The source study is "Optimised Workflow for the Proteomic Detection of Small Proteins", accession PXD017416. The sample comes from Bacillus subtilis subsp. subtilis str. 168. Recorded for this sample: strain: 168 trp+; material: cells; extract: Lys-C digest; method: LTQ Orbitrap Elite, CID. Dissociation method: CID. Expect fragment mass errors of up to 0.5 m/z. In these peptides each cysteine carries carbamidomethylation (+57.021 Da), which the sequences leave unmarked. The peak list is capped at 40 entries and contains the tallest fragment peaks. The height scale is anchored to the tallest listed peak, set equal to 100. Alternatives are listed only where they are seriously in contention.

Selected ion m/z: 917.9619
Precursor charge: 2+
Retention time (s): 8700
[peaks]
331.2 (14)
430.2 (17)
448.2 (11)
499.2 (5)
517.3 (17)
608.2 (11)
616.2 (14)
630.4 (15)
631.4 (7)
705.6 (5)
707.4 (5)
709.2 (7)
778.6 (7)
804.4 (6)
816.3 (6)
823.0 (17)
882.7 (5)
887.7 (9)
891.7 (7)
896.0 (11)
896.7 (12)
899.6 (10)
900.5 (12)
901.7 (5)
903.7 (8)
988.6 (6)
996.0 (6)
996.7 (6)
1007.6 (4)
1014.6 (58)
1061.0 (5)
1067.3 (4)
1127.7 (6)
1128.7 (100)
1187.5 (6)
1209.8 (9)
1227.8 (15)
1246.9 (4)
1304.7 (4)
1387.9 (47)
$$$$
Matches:
1. [+43.0058]-FASVCVNPTWVELAAK	fair
Precursor neutral mass: 1833.909 Da
Ions assigned:
  630.4 y6
  1014.6 y9
  1128.7 y10
  1227.8 y11
  1387.9 y12
  823.0 y15^2+
  448.2 b4
  608.2 b5
  707.4 b6
  1304.7 b11
  899.6 y8-H2O
  996.7 y9-H2O
  778.6 y14-H2O^2+
  331.2 b3-H2O
  430.2 b4-H2O
  804.4 b7-NH3
  1187.5 b10-H2O
  900.5 b8-H2O or y8-NH3
  631.4 y6 isotope